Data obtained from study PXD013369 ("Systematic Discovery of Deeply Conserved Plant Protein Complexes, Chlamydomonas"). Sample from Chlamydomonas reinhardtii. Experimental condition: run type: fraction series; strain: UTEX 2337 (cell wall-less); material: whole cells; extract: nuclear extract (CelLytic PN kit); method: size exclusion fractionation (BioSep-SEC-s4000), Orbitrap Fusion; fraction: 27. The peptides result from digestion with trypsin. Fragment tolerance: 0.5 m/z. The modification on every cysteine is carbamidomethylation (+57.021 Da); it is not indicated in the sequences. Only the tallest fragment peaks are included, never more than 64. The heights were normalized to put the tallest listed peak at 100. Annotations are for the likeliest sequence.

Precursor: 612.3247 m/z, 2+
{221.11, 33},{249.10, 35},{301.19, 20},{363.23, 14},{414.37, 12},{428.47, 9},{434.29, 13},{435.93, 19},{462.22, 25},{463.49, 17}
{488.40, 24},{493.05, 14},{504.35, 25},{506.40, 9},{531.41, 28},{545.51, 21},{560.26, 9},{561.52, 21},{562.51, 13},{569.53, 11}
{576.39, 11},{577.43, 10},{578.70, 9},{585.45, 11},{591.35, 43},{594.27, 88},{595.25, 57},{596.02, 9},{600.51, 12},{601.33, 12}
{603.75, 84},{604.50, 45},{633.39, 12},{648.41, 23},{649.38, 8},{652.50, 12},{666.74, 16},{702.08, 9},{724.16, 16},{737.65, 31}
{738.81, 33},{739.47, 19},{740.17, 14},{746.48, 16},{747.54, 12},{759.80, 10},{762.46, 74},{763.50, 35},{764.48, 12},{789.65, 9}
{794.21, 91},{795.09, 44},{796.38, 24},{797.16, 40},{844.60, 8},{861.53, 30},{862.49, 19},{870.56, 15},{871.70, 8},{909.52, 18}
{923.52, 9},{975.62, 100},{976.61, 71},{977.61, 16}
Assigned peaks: 301.19 y3+, 414.37 y4+, 561.52 y5+, 648.41 y6+, 762.46 y7+, 861.53 y8+, 975.62 y9+, 488.40 y9++, 249.10 b2+, 363.23 b3+, 462.22 b4+, 576.39 b5+, 923.52 b8+, 221.11 a2+, 434.29 a4+, 603.75 p-H2O++, 649.38 y6+ isotope, 763.50 y7+ isotope, 862.49 y8+ isotope, 976.61 y9+ isotope
Suggested sequence: TFNVNSFLGPK
Est. probability: 99%
PTMs: none | Chemical formula: C57H86N14O16 | Intensity explained: 41% | Bond coverage: 7 of 10 | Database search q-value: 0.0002 | Protein: C962R-like N-terminal AEP domain-containing protein (CHLRE_01g014700v5, A0A2K3E5N8) | Position in protein: 74-84 | Taxon: Chlamydomonas reinhardtii | Order not fixed by the main ion series: T1-F2, G9-K11